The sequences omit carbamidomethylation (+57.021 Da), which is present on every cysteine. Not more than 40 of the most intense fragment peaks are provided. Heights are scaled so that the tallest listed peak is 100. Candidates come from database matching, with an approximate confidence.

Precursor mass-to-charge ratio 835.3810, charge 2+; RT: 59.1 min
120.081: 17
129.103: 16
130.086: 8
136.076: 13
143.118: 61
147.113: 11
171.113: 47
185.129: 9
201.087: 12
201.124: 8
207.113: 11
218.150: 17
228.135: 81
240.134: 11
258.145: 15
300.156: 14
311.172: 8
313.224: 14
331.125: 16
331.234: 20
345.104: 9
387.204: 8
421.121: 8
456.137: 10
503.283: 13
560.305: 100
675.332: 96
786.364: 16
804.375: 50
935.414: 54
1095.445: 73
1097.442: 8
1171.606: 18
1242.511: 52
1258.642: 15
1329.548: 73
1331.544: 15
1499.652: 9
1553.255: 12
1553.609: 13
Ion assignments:
120.08 → imm(F)
129.10 → y1-H2O
130.09 → y1-NH3
143.12 → a2
147.11 → y1
171.11 → b2
185.13 → LA internal
201.12 → y2-NH3
218.15 → y2
228.14 → b3
240.13 → GLS-H2O internal
258.15 → GLS internal
300.16 → DLA internal
313.22 → y3-H2O
331.23 → y3
345.10 → N[+0.9840]GGD internal
421.12 → CME internal
503.28 → y5
560.31 → y6
675.33 → y7
786.36 → y8-H2O
804.38 → y8
935.41 → y9
1095.45 → y10
1242.51 → y11
1329.55 → y12
1499.65 → y14
Peptide: AVGLSFCMEN[+0.9840]GGDLAK (confidence 99%)
Modified residues: deamidation on N10 | Theoretical neutral mass: 1668.7487 Da | Matched intensity: 85% | Backbone bonds with an ion: 13 of 15 | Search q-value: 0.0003 | Protein match: Cof-like hydrolase (FUT82_11570, A0A0B7GVP6)

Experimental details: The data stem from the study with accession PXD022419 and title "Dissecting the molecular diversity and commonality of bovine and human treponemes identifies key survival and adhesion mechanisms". Experimental condition: organism: Treponema phagedenis; material: cell pellet. Proteins were proteolysed with trypsin. Instrument | Q Exactive.